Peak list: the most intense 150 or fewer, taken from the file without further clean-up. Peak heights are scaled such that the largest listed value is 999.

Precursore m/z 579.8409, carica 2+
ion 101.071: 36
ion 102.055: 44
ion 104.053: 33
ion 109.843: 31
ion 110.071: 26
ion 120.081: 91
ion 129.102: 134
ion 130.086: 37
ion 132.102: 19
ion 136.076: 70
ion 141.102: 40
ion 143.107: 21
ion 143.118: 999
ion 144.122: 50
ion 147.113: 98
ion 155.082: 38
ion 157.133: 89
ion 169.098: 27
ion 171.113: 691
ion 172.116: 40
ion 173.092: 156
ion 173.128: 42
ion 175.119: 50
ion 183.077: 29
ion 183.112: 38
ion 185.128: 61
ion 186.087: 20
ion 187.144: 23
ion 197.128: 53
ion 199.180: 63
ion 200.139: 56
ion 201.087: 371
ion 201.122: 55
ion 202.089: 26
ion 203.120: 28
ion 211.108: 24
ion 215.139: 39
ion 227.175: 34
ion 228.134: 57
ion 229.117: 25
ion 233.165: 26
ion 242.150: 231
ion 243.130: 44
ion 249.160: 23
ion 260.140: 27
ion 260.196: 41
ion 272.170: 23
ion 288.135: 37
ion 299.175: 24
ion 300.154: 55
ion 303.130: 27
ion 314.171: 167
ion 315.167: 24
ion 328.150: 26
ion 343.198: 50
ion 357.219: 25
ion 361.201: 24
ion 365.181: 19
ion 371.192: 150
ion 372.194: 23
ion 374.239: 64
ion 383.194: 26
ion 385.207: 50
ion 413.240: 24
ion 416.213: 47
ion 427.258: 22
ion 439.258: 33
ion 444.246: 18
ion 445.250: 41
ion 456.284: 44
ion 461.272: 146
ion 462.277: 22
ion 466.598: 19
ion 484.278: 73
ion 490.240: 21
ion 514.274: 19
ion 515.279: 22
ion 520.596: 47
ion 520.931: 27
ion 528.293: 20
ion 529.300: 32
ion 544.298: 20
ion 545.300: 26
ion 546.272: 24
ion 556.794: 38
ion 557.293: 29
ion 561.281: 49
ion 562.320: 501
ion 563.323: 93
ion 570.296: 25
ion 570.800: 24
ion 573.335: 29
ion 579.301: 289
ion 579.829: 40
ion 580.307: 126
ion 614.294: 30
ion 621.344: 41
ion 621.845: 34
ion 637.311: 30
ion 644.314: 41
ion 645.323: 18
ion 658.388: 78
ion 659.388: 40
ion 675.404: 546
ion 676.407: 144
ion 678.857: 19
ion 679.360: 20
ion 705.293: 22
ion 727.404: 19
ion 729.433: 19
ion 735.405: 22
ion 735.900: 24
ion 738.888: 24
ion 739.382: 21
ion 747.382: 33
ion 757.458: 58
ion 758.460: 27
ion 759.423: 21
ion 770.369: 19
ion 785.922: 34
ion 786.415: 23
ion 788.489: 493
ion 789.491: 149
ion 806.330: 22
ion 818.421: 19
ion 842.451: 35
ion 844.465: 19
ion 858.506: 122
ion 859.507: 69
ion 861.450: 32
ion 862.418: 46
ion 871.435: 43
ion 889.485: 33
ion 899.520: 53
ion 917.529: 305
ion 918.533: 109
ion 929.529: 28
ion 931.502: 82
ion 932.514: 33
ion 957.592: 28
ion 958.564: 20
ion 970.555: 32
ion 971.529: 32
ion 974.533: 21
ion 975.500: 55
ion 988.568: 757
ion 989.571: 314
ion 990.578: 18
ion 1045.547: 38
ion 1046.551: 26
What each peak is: {"102.055": "immonium E", "129.102": "y1-H2O", "130.086": "y1-NH3", "143.118": "a2", "144.122": "a2 isotope", "147.113": "y1", "171.113": "b2", "172.116": "b2 isotope", "173.092": "internal AE-CO", "183.077": "internal AE-H2O", "187.144": "internal IT-CO", "197.128": "internal IT-H2O", "199.180": "internal LI-CO", "200.139": "internal NL-CO", "201.087": "internal AE", "202.089": "internal AE isotope", "215.139": "internal IT", "227.175": "internal LI", "228.134": "internal NL", "242.150": "b3", "260.196": "y2", "300.154": "internal VAE", "303.130": "internal TSN", "314.171": "internal AEL", "315.167": "internal SNL", "343.198": "a4", "371.192": "b4", "372.194": "b4 isotope", "374.239": "y3", "413.240": "internal VAEL", "416.213": "internal ITSN", "427.258": "internal AELI", "444.246": "y4-NH3", "456.284": "a5", "461.272": "y4", "462.277": "y4 isotope", "484.278": "b5", "562.320": "y5", "563.323": "y5 isotope", "675.404": "y6", "676.407": "y6 isotope", "788.489": "y7", "789.491": "y7 isotope", "899.520": "y8-H2O", "917.529": "y8", "918.533": "y8 isotope", "970.555": "y9-H2O", "988.568": "y9", "989.571": "y9 isotope", "990.578": "y9 2nd isotope"}
Best candidate: AVAELITSNLK (prob. 99%)
Modified residues: none; Calculated monoisotopic mass: 1157.6656 Da; Precursor mass error: +1.4 ppm; Share of listed intensity explained: 67%; Protein: L-fucose isomerase (fucI, A0A6N2UPT3); Residues: 34-44; Protein's organism: Bacteroides intestinalis; Precursor neutral mass: 1157.667 Da; Order taken from the database: A1-V2

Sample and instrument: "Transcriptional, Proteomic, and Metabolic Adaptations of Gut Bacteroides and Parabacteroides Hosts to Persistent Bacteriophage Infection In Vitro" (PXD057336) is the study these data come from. The proteins were cleaved with trypsin. Spectra were recorded on Orbitrap Exploris 480 using HCD fragmentation.